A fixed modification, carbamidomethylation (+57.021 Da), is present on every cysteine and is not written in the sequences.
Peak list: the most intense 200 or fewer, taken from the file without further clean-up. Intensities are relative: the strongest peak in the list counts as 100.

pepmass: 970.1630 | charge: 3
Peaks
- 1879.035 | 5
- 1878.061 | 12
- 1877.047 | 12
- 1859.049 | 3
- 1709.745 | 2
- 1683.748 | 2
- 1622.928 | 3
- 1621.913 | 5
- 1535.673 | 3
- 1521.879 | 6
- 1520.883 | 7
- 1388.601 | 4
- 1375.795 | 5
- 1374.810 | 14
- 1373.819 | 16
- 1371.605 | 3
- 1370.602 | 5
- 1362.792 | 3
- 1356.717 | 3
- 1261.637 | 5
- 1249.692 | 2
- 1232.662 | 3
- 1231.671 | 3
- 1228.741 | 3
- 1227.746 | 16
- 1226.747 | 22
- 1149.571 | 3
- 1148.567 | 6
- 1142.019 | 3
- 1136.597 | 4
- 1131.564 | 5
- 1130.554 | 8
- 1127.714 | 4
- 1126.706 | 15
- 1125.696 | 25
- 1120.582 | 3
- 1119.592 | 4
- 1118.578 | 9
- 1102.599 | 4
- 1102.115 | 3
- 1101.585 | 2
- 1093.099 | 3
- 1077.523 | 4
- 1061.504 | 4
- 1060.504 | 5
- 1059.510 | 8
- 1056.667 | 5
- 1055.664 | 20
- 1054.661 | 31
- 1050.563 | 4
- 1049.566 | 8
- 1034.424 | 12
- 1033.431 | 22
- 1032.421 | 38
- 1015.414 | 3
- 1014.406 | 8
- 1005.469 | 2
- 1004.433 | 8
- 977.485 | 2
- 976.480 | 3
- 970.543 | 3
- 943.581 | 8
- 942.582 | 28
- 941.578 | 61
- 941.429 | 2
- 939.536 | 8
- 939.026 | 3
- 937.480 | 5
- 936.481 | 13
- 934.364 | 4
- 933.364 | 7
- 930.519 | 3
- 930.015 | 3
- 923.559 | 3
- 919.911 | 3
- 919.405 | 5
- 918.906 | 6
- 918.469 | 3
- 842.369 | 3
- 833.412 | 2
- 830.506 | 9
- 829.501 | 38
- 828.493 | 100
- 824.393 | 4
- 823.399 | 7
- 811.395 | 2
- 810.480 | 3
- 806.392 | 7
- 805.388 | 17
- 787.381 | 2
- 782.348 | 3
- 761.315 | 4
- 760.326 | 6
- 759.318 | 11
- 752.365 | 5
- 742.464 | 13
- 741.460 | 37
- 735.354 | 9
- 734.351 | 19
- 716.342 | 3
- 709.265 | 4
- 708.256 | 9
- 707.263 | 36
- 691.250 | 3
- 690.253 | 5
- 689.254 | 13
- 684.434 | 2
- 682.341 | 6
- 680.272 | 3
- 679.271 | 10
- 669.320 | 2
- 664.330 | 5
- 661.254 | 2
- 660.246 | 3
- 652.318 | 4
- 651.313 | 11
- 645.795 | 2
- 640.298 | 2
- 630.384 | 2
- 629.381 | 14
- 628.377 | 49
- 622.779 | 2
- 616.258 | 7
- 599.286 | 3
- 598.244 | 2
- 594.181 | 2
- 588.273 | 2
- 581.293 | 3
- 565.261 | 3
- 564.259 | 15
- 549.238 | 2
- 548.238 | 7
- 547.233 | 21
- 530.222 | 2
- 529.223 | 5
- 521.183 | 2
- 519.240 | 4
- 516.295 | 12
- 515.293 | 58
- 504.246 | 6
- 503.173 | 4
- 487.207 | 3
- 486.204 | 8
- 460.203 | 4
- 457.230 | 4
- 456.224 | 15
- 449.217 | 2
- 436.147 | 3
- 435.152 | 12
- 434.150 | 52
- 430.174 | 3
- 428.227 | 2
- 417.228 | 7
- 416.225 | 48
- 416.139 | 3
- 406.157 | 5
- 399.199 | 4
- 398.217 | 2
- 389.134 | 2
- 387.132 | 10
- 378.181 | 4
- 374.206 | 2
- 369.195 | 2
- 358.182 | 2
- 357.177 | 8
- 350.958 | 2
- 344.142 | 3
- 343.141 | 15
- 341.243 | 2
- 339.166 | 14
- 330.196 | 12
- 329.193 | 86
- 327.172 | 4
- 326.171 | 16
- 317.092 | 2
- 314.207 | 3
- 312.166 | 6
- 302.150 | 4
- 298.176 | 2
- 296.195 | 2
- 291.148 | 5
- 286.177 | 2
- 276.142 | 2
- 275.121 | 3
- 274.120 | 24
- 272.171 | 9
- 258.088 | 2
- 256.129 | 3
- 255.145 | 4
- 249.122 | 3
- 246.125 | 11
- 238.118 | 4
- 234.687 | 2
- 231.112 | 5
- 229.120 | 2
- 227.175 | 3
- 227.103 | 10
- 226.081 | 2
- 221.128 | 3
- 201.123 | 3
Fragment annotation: 272.171 y2, 329.193 y3, 416.225 y4, 515.293 y5, 628.377 y6, 741.460 y7, 828.493 y8, 941.578 y9, 1054.661 y10, 1125.696 y11, 1226.747 y12, 1373.819 y13, 1520.883 y14, 1877.047 y18, 939.026 y18(2+), 274.120 b2, 434.150 b3, 547.233 b4, 707.263 b5, 933.364 b7, 1032.421 b8, 1388.601 b12, 1535.673 b13, 255.145 y2-NH3, 312.166 y3-NH3, 398.217 y4-H2O, 399.199 y4-NH3, 810.480 y8-H2O, 923.559 y9-H2O, 1859.049 y18-H2O, 930.015 y18-H2O(2+), 1093.099 y21-NH3(2+), 416.139 b3-H2O, 529.223 b4-H2O, 689.254 b5-H2O, 246.125 a2, 406.157 a3, 519.240 a4, 679.271 a5, 1004.433 a8, 201.123 internal-LS, 221.128 internal-TF-CO, 227.103 internal-PE, 227.175 internal-LL, 229.120 internal-EV, 231.112 internal-TF-H2O, 238.118 internal-PSA-H2O, 249.122 internal-TF, 256.129 internal-PSA, 258.088 internal-CP, 286.177 internal-TAL, 296.195 internal-LLS-H2O, 314.207 internal-LLS, 326.171 internal-PEV, 357.177 internal-PSAT, 387.132 internal-CPE, 460.203 internal-WCL, 486.204 internal-CPEV, 504.246 internal-PSATF, 581.293 internal-PEVPSA, 651.313 internal-PSATFF, 275.121 b2 13C, 327.172 internal-PEV 13C, 330.196 y3 13C, 358.182 internal-PSAT 13C, 417.228 y4 13C, 435.152 b3 13C, 487.207 internal-CPEV 13C, 516.295 y5 13C, 530.222 b4-H2O 13C, 548.238 b4 13C, 549.238 b4 13C2, 629.381 y6 13C, 630.384 y6 13C2, 652.318 internal-PSATFF 13C, 680.272 a5 13C, 690.253 b5-H2O 13C, 691.250 b5-H2O 13C2, 708.256 b5 13C, 709.265 b5 13C2, 742.464 y7 13C, 829.501 y8 13C, 830.506 y8 13C2, 930.519 y18-H2O(2+) 13C, 934.364 b7 13C, 942.582 y9 13C, 943.581 y9 13C2, 1033.431 b8 13C, 1034.424 b8 13C2, 1055.664 y10 13C, 1056.667 y10 13C2, 1126.706 y11 13C, 1127.714 y11 13C2, 1227.746 y12 13C, 1228.741 y12 13C2, 1374.810 y13 13C, 1375.795 y13 13C2, 1521.879 y14 13C, 1878.061 y18 13C, 1879.035 y18 13C2
Match: SWCLCPEVPSATFFTALLSLLVSGPR (99%)
Mods: only the fixed ones
Formula: C133H206N32O37S2
Calculated mass: 2907.4663 Da
Mass error: +0.3 ppm
Cleavages seen: 19 of 25
Order taken from the database: S1-W2, P6-E7, P9-T12, P25-R26

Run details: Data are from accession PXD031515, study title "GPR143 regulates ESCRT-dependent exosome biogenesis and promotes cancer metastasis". Sample: Homo sapiens. What were the spectra measured on? Q Exactive.